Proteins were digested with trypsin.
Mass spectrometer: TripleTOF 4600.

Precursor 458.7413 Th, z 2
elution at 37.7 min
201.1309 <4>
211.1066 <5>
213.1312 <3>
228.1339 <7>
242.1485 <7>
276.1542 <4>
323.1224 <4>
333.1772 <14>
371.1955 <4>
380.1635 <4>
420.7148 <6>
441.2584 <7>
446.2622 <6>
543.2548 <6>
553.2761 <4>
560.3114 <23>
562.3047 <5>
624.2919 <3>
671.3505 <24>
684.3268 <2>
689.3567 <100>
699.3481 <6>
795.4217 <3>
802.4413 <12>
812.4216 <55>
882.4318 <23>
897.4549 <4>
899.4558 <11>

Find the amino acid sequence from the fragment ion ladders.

The neutral mass calculated from the precursor m/z 458.7413 and charge 2+ is 915.468 Da.

For the y series, read from the C-terminus and start from water plus a proton (19.018):
y2 276.1542: +257.1364 = a gap, perhaps A + W, or E + K, or R + T
y3 333.1772: +57.0230 = G
y4 446.2622: +113.0850 = L/I
y5 560.3114: +114.0492 = N
y6 689.3567: +129.0453 = E
y7 802.4413: +113.0846 = L/I
From the last y ion to the intact peptide (MH+): 114.03 = N

The steps fix NLENLG[257.1364], where a mass stands for residues that they leave open. Read L as L or I.

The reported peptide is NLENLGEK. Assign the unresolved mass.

The gap of 257.1364 is EK, calculated 257.138.
The peptide's calculated mass is 915.466 Da.

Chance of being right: 99%
Annotation: y2 276.1542, y3 333.1772, y4 446.2622, y5 560.3114, y6 689.3567, y7 802.4413, b2 228.1339, b2-NH3 211.1066, b6-NH3 624.2919